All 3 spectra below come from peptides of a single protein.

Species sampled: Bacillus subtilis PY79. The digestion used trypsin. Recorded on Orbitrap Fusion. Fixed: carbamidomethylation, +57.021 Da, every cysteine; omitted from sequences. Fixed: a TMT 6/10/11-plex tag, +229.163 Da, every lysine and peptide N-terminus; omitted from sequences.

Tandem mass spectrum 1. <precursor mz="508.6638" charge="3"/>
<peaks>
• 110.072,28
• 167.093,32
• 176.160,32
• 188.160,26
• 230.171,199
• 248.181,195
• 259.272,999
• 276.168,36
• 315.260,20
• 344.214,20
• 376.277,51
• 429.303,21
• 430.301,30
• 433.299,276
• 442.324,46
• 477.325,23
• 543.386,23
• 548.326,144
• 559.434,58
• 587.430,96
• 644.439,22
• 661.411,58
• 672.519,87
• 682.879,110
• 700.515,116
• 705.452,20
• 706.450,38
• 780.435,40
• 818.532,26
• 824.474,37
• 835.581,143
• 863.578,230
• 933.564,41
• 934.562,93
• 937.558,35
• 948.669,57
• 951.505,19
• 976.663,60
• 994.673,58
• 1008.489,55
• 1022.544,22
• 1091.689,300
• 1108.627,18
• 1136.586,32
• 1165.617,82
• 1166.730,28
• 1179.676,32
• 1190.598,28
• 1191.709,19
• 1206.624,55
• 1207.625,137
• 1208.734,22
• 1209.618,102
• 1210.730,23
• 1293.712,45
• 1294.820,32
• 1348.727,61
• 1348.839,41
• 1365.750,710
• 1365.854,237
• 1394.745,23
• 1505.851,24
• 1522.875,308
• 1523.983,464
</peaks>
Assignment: KLYIDGK
Confidence in the match: high
Fragment assignments:
prec	1523.983
b5	1091.689
y2	433.299
b3	863.578
tag ion	230.171
y3	548.326
a3	835.581
b2	700.515
b1	587.430
a2	672.519
b4	976.663
a1	559.434
y4	661.411
a4	948.669
y1	376.277
y5	824.474
y6	937.558

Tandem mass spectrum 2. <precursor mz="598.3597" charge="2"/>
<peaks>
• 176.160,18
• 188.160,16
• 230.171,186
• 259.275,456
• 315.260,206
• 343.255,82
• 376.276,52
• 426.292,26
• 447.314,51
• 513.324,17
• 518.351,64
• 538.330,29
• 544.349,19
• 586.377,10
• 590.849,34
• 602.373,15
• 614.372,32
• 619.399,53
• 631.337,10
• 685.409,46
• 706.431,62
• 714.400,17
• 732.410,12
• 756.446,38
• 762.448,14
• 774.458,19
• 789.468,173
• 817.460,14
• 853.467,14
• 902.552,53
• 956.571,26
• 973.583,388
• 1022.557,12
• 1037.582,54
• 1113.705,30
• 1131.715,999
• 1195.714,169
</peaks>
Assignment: IM(+15.99)STAAK
Confidence in the match: high
Fragment assignments:
a1	315.260
tag ion	230.171
y6-CH4SO	789.468
prec	1195.714
b1	343.255
y3	518.351
y5	706.431
y4	619.399
y1	376.276
y2	447.314
b5-CH4SO	685.409
b6-CH4SO	756.446
b4-CH4SO	614.372
b2-CH4SO	426.292
b3-CH4SO	513.324
y4-NH3	602.373
y6	853.467

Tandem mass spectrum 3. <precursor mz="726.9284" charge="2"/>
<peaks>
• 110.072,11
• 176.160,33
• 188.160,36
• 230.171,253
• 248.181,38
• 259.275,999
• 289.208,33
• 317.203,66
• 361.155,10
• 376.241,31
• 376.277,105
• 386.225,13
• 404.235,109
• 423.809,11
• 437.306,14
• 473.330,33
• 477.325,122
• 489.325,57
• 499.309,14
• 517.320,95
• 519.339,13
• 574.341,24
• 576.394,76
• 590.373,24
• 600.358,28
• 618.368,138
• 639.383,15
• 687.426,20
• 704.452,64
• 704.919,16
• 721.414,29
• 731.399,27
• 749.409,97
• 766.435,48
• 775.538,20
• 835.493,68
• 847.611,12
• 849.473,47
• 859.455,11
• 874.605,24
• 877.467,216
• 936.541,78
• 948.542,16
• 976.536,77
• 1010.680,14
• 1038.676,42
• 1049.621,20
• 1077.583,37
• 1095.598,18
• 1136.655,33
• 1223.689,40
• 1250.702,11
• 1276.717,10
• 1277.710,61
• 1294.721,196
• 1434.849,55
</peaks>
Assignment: SSLTMQVTK
Confidence in the match: high
Fragment assignments:
tag ion	230.171
b6	877.467
b4	618.368
y2	477.325
b2	404.235
y1	376.277
b5	749.409
b3	517.320
y6	936.541
b7	976.536
y3	576.394
y5	835.493
b1	317.203
y4	704.452
a3	489.325
a6	849.473
b8	1077.583
y8	1136.655
a1	289.208
a2	376.241
a5	721.414
b4-H2O	600.358
b5-H2O	731.399
a4	590.373
y4-NH3	687.426
y7	1049.621
a7	948.542
b3-H2O	499.309
b2-H2O	386.225
b6-H2O	859.455
int TMQ	361.155

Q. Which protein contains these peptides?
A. Putative aldehyde dehydrogenase DhaS (dhaS, O34660).

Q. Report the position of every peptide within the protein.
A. SSLTMQVTK (2-10), KLYIDGK (21-27), IMSTAAK (252-258).

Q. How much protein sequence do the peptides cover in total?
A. A total of 23 of 495 residues (5%).